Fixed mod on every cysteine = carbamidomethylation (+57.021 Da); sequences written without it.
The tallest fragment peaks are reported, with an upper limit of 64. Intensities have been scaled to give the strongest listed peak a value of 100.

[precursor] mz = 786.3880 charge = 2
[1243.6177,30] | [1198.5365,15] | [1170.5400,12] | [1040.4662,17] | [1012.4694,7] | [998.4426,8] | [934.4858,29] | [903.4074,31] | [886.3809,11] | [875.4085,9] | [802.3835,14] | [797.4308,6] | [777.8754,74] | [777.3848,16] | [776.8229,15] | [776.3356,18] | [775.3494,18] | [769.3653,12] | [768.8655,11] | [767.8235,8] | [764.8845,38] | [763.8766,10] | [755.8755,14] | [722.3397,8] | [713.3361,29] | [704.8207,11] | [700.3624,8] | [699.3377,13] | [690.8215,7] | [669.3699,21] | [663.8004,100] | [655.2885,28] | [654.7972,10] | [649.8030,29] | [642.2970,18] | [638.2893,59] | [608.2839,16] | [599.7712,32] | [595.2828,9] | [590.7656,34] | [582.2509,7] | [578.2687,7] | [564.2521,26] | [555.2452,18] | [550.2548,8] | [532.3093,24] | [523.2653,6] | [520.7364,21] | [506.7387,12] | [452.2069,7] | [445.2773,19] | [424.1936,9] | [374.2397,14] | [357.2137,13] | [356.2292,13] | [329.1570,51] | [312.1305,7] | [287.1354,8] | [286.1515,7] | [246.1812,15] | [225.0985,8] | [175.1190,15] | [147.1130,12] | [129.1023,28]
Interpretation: (carb)-ERPPDHQHSAQVK
ID confidence: almost certain
Precursor error: +0.9 ppm
Share of listed intensity explained: 75%
From protein: Extended synaptotagmin-2 (ESYT2, A0FGR8)
Observed mass: 1570.761 Da
What each peak is: 663.8004: b11(2+) | 777.8754: prec-17(2+) | 638.2893: b5 | 329.1570: b2 | 590.7656: b10-18(2+) | 599.7712: b10(2+) | 903.4074: b7 | 1243.6177: y11 | 934.4858: y8 | 713.3361: b12(2+) | 129.1023: y1-18 | 655.2885: b11-17(2+) | 564.2521: b9(2+) | 532.3093: y5 | 669.3699: y6 | 520.7364: b8(2+) | 445.2773: y4 | 555.2452: b9-18(2+) | 775.3494: b6 | 1040.4662: b8 | 777.3848: prec-18(2+) | 246.1812: y2 | 1198.5365: b10 | 374.2397: y3 | 357.2137: y3-17 | 356.2292: y3-18 | 1170.5400: a10 | 147.1130: y1 | 704.8207: b12-17(2+) | 886.3809: b7-17 | 654.7972: b11-18(2+) | 424.1936: int QHSA | 875.4085: a7 | 287.1354: int SAQ | 225.0985: int HS | 700.3624: y12(2+) | 1012.4694: a8 | 452.2069: b7(2+) | 312.1305: b2-17 | 797.4308: y7 | 523.2653: b4

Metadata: Derived from Homo sapiens. Conditions of this sample: clinical group: histologically normal; time: adult; material: natural killer cells; extract: basic reversed-phase peptide fractionation; method: basic reversed-phase fractionation, LTQ Orbitrap Elite; fraction: 04. Proteolysis was carried out with trypsin. How were the ions fragmented? By HCD.